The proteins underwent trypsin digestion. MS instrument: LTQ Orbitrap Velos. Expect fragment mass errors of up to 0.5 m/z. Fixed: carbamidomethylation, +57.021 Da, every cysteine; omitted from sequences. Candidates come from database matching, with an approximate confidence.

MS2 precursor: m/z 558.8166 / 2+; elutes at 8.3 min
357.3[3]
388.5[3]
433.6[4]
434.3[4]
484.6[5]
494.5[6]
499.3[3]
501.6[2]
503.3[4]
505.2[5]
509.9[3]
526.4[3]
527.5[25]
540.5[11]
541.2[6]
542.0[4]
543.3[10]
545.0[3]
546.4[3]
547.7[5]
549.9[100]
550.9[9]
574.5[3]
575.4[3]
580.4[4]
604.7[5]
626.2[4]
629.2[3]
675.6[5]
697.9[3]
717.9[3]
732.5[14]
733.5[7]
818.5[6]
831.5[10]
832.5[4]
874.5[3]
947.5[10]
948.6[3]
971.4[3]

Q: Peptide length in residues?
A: The peptide is 11 residues long.

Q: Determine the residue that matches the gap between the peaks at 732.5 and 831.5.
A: The step is 99.0; valine (V) has residue mass 99.1 and matches it.

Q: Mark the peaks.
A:
m/z 357.3: a4
m/z 549.9: parent-H2O^2
m/z 675.6: y6
m/z 732.5: y7
m/z 733.5: y7 iso1
m/z 831.5: y8
m/z 832.5: y8 iso1

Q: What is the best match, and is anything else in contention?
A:
#1 EGVVGAVEKTK [firm]

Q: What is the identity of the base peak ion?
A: Peak at m/z 549.9, assigned parent-H2O^2: the whole peptide after loss of water.

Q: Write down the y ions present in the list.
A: y6, y7 and y8.

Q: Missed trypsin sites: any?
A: Yes; the enzyme missed 1, after K9.